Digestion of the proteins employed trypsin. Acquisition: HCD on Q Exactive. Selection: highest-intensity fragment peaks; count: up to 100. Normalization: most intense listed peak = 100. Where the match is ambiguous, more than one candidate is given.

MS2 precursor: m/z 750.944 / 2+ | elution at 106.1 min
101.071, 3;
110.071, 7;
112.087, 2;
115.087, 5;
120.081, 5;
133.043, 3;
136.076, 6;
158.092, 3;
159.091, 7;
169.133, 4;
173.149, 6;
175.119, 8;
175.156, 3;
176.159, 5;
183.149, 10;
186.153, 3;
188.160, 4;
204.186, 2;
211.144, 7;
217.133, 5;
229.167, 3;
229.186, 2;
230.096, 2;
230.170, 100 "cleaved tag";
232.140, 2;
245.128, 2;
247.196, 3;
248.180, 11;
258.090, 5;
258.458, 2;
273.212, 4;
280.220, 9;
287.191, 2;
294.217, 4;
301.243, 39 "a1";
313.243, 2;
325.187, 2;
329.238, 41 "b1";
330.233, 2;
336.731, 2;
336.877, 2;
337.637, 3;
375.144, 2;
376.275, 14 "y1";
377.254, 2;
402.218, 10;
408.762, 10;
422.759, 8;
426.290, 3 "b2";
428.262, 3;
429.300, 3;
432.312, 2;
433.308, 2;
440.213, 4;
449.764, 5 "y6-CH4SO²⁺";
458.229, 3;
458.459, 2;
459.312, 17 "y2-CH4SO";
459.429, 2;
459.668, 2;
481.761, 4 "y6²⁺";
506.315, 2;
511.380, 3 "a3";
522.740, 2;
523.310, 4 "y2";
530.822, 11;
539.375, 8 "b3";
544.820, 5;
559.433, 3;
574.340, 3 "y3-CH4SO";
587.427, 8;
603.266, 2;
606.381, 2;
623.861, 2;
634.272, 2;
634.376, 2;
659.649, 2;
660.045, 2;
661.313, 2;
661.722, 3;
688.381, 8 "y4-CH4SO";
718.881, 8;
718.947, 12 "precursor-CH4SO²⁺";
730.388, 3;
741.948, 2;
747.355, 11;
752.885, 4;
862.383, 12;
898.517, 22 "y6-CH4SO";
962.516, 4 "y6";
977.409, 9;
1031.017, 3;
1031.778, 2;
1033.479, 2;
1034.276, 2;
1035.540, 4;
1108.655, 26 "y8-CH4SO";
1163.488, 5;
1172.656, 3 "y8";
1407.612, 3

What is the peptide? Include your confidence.
(tmt)-VPLPINDM(ox)K(tmt), 0.95

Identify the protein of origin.
Epsilon-sarcoglycan (Sgce, O70258), residues 211 to 219.

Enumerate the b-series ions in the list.
b1, b2 and b3.

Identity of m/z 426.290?
m/z 426.290, ion b2, the first 2 residues (VP), charge 1+.